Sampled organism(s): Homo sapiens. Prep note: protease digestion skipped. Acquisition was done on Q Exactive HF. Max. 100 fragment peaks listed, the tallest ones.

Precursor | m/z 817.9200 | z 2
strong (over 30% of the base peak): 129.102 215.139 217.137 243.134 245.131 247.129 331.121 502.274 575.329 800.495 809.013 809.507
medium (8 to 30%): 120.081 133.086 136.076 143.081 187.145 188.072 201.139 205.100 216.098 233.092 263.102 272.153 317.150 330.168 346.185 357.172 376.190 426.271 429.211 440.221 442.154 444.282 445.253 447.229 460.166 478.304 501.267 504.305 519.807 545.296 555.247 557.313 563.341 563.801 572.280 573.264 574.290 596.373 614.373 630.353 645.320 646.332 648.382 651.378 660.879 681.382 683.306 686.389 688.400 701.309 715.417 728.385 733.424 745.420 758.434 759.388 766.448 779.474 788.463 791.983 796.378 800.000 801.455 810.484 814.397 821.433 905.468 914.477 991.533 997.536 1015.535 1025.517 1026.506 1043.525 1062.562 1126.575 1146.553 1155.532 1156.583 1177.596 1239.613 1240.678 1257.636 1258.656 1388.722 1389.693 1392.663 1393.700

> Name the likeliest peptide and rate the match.
IESQDAGIKTITMLD (99%)

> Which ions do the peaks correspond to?
215.14: a2, 243.13: b2, 247.13: y2, 330.17: b3, 331.12: internal SQD, 440.22: b4-18, 444.28: internal KTIT, 447.23: internal TITM, 460.17: internal ESQD, 555.25: b5-18, 574.29: y5-18, 683.31: b7-18, 701.31: b7, 796.38: b8-18, 814.40: b8, 821.43: y7, 991.53: y9, 1015.54: a10, 1025.52: b10-18, 1026.51: b10-17, 1043.53: b10, 1177.60: y11, 1388.72: b13

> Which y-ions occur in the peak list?
y2, y7, y9 and y11.

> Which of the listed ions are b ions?
b2, b3, b7, b8, b10 and b13.

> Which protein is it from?
Synaptosomal-associated protein 23 (SNAP23, O00161), residues 32 to 46.